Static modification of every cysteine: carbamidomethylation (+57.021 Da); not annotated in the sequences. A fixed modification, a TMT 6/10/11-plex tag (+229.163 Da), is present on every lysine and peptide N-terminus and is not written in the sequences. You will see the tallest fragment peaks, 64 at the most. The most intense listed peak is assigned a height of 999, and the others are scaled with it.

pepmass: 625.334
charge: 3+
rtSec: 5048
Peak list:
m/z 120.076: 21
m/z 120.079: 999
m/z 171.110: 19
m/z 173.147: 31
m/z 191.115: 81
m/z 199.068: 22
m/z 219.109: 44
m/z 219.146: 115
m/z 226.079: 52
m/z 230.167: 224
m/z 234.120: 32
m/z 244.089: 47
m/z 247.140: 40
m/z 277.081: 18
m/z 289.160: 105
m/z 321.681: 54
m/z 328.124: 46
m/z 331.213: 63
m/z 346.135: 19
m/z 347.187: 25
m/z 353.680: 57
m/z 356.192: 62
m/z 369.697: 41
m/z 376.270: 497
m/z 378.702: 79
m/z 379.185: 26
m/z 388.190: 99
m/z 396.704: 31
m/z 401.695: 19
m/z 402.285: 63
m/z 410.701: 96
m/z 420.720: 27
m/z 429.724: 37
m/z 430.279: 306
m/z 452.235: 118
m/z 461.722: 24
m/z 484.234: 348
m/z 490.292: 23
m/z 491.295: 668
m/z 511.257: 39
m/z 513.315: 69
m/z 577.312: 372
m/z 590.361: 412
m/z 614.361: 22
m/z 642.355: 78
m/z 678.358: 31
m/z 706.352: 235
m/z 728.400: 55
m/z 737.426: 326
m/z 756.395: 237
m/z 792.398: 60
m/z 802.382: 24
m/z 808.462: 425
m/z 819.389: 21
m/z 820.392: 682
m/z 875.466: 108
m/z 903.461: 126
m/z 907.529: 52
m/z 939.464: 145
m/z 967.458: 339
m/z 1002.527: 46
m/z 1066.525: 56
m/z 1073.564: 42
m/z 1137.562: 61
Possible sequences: {"TVM[Oxidation]ENFVAFVDK": "99%"}
Modifications: oxidation on M3 | Intensity explained: 81% | Bond coverage: 11 of 11 | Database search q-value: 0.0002 | From protein: Albumin (ALB, P02769) | Organism: Bos taurus
Fragment assignments: 120.079 is imm F, 171.110 is int VA, 191.115 is int AF-CO, 219.109 is int AF, 219.146 is int FV-CO, 226.079 is int EN-H2O, 230.167 is whole tag, 244.089 is int EN, 247.140 is int FV, 277.081 is int M[Oxidation]E, 331.213 is b1, 376.270 is y1, 402.285 is a2, 430.279 is b2, 491.295 is y2, 513.315 is b3-CH4SO, 577.312 is b3, 590.361 is y3, 642.355 is b4-CH4SO, 678.358 is a4, 706.352 is b4, 737.426 is y4, 756.395 is b5-CH4SO, 792.398 is a5, 802.382 is b5-H2O, 808.462 is y5, 820.392 is b5, 903.461 is b6-CH4SO, 907.529 is y6, 939.464 is a6, 967.458 is b6, 1002.527 is b7-CH4SO, 1066.525 is b7, 1073.564 is b8-CH4SO, 1137.562 is b8

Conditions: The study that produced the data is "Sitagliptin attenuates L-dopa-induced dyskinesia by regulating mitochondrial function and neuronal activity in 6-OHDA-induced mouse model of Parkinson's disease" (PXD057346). organism=Mus musculus. Sample conditions: run type: fraction series; material: striatum; mixed conditions: vehicle + L-dopa and sitagliptin + L-dopa; fraction: fraction 03. Peptides were generated by digestion with trypsin. Data were collected with HCD fragmentation on Orbitrap Exploris 240.